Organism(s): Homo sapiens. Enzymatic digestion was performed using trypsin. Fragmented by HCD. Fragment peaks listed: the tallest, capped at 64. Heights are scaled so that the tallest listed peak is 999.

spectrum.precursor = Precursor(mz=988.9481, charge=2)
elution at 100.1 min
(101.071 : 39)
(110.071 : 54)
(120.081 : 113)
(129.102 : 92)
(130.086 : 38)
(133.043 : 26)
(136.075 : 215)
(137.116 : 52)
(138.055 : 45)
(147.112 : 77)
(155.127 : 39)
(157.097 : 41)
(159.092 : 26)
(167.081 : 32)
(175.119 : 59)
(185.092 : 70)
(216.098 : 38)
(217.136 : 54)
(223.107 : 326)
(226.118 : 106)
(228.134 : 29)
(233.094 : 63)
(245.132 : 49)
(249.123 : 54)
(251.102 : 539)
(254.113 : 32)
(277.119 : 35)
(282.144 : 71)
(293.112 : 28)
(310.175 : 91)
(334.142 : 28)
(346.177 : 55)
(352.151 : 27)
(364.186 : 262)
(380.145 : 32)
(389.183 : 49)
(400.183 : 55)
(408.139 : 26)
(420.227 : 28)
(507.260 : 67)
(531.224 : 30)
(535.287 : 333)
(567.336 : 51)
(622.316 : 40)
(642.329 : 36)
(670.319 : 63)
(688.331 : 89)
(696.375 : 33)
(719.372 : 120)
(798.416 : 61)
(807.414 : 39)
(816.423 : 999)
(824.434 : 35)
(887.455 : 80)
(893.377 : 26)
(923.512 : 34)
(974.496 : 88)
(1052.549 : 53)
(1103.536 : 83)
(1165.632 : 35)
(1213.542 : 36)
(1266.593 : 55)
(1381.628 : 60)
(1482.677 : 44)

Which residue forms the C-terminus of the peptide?
It is lysine (K).

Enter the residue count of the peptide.
17 residues long.

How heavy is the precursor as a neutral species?
Subtract 1.00728 from the m/z and multiply the result by 2: 1975.882 Da.

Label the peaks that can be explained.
{"y7": 816.423, "b2": 251.102, "y4": 535.287, "a2": 223.107, "b3": 364.186, "Imm-Y": 136.075, "y6": 719.372, "internal-PQ": 226.118, "y1-H2O": 129.102, "y2": 310.175, "y9": 974.496, "y10": 1103.536, "y8": 887.455, "y1": 147.112, "internal-PPS": 282.144, "internal-PS": 185.092, "internal-PPSPQY": 670.319, "b2-H2O": 233.094, "y7-H2O": 798.416, "y12": 1381.628, "b3-H2O": 346.177, "y11": 1266.593, "internal-LM-CO": 217.136, "internal-LM": 245.132, "internal-PQY": 389.183, "y13": 1482.677, "internal-PS-CO": 157.097, "y5": 622.316, "Imm-Q": 101.071, "y1-NH3": 130.086, "internal-PS-H2O": 167.081, "internal-TN(+0.98)Y": 380.145, "y3-H2O": 420.227, "internal-YE": 293.112, "internal-N(+0.98)YE": 408.139}

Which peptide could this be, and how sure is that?
SYLMTN(+0.98)YESAPPSPQYK (prob. 0.99)